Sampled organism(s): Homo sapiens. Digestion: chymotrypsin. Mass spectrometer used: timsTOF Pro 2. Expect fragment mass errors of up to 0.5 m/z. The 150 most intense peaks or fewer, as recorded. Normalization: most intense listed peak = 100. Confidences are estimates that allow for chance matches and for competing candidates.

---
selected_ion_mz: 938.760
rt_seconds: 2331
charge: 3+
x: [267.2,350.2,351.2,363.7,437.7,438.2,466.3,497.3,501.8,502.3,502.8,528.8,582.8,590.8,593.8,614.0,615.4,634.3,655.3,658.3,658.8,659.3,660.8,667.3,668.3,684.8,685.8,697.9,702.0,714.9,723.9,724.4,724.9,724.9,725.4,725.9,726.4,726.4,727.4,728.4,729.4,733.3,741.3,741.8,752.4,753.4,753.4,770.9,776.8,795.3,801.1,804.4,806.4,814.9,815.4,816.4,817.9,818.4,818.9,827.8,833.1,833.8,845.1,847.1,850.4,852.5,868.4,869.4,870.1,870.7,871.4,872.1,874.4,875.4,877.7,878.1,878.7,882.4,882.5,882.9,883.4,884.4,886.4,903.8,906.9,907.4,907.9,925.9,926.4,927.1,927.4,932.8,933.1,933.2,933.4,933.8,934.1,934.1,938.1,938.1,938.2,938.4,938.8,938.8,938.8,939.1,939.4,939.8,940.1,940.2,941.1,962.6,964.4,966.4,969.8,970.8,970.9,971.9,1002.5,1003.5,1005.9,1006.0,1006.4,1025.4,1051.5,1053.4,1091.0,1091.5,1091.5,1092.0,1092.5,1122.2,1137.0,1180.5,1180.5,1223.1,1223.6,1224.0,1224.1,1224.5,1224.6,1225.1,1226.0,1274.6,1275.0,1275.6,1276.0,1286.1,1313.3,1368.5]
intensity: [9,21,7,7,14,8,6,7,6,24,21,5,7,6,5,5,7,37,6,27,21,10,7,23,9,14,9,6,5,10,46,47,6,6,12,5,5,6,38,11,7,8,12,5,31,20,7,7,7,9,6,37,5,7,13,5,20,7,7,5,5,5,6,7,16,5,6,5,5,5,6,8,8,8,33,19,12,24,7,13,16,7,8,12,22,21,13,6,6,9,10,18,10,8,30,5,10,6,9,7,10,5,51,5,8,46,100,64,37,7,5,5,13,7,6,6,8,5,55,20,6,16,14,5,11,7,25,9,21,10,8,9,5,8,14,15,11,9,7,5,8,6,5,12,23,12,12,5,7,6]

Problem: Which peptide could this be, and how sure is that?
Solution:
1. RC(cam)PEALFQPSFLGMESC(cam)GIHETTF [secure, 99%]

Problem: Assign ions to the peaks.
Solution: [(1002.5, "b8"), (723.9, "b12++"), (727.4, "b6"), (634.3, "y5"), (804.4, "y7"), (752.4, "b13++"), (1091.0, "b19++"), (882.4, "b15++"), (1275.0, "b22++"), (667.3, "b11++"), (906.9, "y16++"), (1003.5, "b8 iso1"), (817.9, "b14++"), (932.8, "prec-H2O+++"), (1006.0, "b17++"), (684.8, "y12++"), (1180.5, "y10"), (964.4, "y8"), (741.3, "y13++"), (728.4, "b6 iso1"), (1051.5, "y9"), (267.2, "y2"), (874.4, "b7"), (970.9, "y17++"), (497.3, "y4"), (814.9, "y14++"), (1368.5, "y12"), (925.9, "b16++")]

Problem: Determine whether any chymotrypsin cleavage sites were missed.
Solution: n = 4; after L6, F7, F11 and L12.

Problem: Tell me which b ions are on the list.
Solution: b6, b7, b8, b11, b12, b13, b14, b15, b16, b17, b19 and b22.

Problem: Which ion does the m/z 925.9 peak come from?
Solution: The signal at m/z 925.9 is annotated b16++: the first 16 residues (RCPEALFQPSFLGMES), charge 2+.